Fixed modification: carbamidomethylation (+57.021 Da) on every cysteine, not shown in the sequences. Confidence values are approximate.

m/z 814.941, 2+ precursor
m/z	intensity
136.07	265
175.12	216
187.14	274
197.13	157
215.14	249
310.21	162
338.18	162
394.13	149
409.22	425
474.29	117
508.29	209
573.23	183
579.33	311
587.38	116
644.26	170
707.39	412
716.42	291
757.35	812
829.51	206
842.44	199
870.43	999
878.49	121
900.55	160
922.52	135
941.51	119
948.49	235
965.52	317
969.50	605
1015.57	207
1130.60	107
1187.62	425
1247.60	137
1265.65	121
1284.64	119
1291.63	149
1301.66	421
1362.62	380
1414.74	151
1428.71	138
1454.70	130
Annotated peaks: {"474.29": "y4", "587.38": "y5", "716.42": "y6", "829.51": "y7", "900.55": "y8", "1015.57": "y9", "508.29": "y9++", "1130.60": "y10", "1187.62": "y11", "1301.66": "y12", "1414.74": "y13", "215.14": "b2", "1284.64": "y12-NH3", "197.13": "b2-H2O", "310.21": "b3-H2O", "187.14": "a2"}
First choice: LTLNGDDAIELDVLK
Confidence in the match: firm
Mods: none; Molecular formula: C71H121N17O26; Intensity explained: 33%; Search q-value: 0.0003; Measured neutral mass: 1627.867 Da; Residues whose order the peaks leave open: L1-T2, D12-K15

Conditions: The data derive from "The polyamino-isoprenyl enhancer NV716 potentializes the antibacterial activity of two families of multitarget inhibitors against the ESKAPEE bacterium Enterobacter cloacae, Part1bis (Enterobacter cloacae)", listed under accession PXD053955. The sample under study is from Enterobacter cloacae. Digestion was done with trypsin. The mass spectrometer was Q Exactive Plus. Peaks come from MaxQuant's processed lists, in which most multiply charged fragments are given as 1+.